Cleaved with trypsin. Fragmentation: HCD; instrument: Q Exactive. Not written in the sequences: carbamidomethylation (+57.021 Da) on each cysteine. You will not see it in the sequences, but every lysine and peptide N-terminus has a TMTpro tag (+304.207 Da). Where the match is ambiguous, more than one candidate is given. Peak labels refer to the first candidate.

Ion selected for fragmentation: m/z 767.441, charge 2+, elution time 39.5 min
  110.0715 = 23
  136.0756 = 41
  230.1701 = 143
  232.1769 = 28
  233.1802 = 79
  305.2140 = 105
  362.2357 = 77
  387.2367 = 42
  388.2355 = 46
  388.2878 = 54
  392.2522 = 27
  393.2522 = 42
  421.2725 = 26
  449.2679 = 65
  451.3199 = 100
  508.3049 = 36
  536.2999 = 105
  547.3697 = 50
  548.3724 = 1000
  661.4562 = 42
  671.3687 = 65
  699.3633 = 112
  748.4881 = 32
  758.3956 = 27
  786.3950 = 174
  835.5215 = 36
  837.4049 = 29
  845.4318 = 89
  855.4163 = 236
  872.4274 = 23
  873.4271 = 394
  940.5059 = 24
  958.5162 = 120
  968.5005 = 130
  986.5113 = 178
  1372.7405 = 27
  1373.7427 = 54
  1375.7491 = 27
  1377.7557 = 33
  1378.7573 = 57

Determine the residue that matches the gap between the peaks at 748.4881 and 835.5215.
The gap is 87.0334, which matches serine (S), residue mass 87.0320.

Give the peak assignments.
451.3199,y1 +K
548.3724,y2 +P
661.4562,y3 +I
748.4881,y4 +S
835.5215,y5 +S
362.2357,b1 +G
449.2679,b2 +S
536.2999,b3 +S
699.3633,b4 +Y
786.3950,b5 +S
873.4271,b6 +S
986.5113,b7 +I
855.4163,b6-H2O
968.5005,b7-H2O
421.2725,a2
508.3049,a3
671.3687,a4
758.3956,a5
845.4318,a6
958.5162,a7
136.0756,imm Y
305.2140,intact tag

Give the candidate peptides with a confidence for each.
GSSYSSIPK, very strong, 99%